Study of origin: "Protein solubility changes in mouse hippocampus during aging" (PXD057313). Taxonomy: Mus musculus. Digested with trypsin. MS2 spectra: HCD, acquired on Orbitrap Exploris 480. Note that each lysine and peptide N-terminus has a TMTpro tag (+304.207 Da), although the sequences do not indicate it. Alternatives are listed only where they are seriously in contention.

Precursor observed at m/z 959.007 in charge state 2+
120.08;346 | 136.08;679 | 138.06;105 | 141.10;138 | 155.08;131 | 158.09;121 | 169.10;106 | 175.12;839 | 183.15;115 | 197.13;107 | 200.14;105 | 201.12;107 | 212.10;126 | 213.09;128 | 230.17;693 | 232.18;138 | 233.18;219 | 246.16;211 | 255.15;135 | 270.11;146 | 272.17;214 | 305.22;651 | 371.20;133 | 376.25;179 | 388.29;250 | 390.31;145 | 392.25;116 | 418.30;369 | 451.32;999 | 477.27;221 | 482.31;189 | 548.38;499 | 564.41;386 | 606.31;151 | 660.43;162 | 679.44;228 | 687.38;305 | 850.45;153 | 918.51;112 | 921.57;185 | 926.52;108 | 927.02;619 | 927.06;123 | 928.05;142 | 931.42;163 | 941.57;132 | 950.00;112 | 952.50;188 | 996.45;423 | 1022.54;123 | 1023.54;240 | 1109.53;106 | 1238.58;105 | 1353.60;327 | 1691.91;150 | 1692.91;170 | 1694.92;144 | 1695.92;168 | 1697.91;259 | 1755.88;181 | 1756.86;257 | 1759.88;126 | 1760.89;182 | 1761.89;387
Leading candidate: GDESSTDLEDLK, very strong
PTMs: only the fixed ones
Calculated mass: 1915.9872 Da
Share of listed intensity explained: 25%
Backbone bonds with an ion: 7 of 11
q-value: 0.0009
Peak annotations:
  451.32 y1
  305.22 cleaved tag
  996.45 b7
  564.41 y2
  1353.60 b10
  679.44 y3
  477.27 b2
  921.57 y5
  606.31 b3
  950.00 prec-H2O^2
  1109.53 b8
  1238.58 b9